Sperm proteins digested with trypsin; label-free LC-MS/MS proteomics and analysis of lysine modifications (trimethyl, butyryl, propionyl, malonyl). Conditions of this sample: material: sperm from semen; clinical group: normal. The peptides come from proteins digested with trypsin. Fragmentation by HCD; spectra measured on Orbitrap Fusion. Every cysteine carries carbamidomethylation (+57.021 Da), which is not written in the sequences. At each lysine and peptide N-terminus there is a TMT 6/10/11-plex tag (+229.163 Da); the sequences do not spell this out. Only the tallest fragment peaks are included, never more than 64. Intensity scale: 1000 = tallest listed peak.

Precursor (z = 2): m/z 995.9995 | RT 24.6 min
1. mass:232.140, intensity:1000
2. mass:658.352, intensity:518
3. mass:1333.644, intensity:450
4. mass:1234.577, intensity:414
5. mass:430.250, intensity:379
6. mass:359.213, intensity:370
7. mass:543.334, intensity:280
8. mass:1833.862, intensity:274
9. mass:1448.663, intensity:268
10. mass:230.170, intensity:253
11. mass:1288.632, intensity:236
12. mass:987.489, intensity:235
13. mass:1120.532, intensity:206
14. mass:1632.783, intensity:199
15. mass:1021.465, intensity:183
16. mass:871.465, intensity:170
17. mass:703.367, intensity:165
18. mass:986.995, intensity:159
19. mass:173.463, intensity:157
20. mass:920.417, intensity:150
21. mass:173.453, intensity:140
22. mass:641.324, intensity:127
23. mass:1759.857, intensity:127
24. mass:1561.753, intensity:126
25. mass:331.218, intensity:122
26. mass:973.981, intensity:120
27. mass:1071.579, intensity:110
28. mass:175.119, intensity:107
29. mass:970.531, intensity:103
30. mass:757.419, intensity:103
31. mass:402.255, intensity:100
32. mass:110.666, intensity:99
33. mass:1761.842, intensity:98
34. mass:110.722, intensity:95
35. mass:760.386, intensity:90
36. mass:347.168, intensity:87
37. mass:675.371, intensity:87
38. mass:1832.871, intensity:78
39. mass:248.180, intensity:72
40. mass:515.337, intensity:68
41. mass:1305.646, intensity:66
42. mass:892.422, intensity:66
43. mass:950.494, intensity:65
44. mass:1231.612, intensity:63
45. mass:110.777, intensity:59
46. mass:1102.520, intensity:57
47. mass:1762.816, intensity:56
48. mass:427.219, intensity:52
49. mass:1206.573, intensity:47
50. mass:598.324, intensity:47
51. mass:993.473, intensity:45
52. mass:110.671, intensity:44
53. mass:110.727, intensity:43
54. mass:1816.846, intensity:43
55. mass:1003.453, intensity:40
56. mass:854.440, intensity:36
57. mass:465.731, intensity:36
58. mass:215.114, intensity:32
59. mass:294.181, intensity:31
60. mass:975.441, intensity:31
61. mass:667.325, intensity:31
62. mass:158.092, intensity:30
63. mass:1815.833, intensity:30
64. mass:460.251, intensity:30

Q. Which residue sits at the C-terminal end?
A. R, arginine.

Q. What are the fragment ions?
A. {"y1-NH3": 158.092, "y1": 175.119, "y2-NH3": 215.114, "intact tag": 230.170, "y2": 232.140, "a1": 331.218, "y3": 347.168, "b1": 359.213, "a2": 402.255, "internal PTLD": 427.219, "b2": 430.250, "y4": 460.251, "a3": 515.337, "b3": 543.334, "y6-NH3": 641.324, "y6": 658.352, "a4": 675.371, "b4": 703.367, "y7": 757.419, "b5": 760.386, "y8-NH3": 854.440, "y8": 871.465, "a6": 892.422, "b6": 920.417, "y9": 970.531, "p-H2O++": 986.995, "p-NH3++": 987.489, "a7": 993.473, "b7-H2O": 1003.453, "b7": 1021.465, "y10": 1071.579, "b8-H2O": 1102.520, "b8": 1120.532, "a9": 1206.573, "y11": 1231.612, "b9": 1234.577, "y12": 1288.632, "a10": 1305.646, "b10": 1333.644, "y13": 1448.663, "y14": 1561.753, "y15": 1632.783, "b14": 1759.857}

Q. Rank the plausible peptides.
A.
#1 EALCGCTVNVPTLDGR, very high, 99%

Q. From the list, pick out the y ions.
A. y1, y2, y3, y4, y6, y7, y8, y9, y10, y11, y12, y13, y14 and y15.

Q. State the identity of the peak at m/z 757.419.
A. Ion y7 is the peak at m/z 757.419: the last 7 residues (VPTLDGR), charge 1+.

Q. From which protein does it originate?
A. DnaJ homolog subfamily B member 1 (DNAJB1, P25685), residues 264 to 279.